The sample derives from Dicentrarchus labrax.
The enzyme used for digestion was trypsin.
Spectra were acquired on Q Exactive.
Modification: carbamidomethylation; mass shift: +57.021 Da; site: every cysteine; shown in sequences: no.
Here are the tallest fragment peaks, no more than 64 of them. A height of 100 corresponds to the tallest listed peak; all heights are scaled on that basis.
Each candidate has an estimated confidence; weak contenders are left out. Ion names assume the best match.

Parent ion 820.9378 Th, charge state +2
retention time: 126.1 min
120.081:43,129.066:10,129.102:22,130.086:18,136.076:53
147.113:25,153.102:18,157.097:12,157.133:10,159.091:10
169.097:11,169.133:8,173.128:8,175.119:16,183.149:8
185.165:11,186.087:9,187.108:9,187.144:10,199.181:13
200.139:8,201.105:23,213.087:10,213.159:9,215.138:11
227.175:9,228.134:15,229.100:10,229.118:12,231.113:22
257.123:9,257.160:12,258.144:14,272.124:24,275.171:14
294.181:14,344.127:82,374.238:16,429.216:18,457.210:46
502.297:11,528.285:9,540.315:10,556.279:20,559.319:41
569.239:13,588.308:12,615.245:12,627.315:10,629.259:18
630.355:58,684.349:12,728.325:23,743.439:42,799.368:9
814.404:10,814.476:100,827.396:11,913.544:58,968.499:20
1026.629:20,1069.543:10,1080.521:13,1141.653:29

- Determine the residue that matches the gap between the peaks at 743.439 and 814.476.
  The spacing of 71.037 matches alanine (A), whose residue mass is 71.037.

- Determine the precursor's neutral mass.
  First m/z − 1.00728, then × 2: 1639.861 Da.

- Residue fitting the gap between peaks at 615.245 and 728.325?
  The gap comes to 113.080. The residue that fits is leucine or isoleucine (L/I), residue mass 113.084.

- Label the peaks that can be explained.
  129.066 -> internal-AG, 129.102 -> a2, 130.086 -> y1-NH3, 147.113 -> y1, 157.097 -> b2, 185.165 -> internal-LV-CO, 186.087 -> internal-GQ, 200.139 -> internal-QV-CO, 201.105 -> internal-PM-CO, 213.087 -> internal-DP, 213.159 -> internal-LV, 228.134 -> internal-QV, 229.100 -> internal-PM, 229.118 -> internal-DL, 257.123 -> internal-AGQ, 257.160 -> y2-H2O, 258.144 -> y2-NH3, 272.124 -> b3, 275.171 -> y2, 344.127 -> internal-DPM, 374.238 -> y3, 457.210 -> internal-PMDL, 502.297 -> y4, 556.279 -> internal-PMDLV, 559.319 -> y5, 615.245 -> b6, 627.315 -> internal-PMDLVA, 630.355 -> y6, 728.325 -> b7, 743.439 -> y7, 814.476 -> y8, 827.396 -> b8, 913.544 -> y9, 1026.629 -> y10, 1141.653 -> y11

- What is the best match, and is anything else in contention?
  VGDPMDLVALAGQVQK (very strong, 99%)

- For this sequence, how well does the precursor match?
  Calculated m/z 820.9374 implies an error of +0.4 ppm.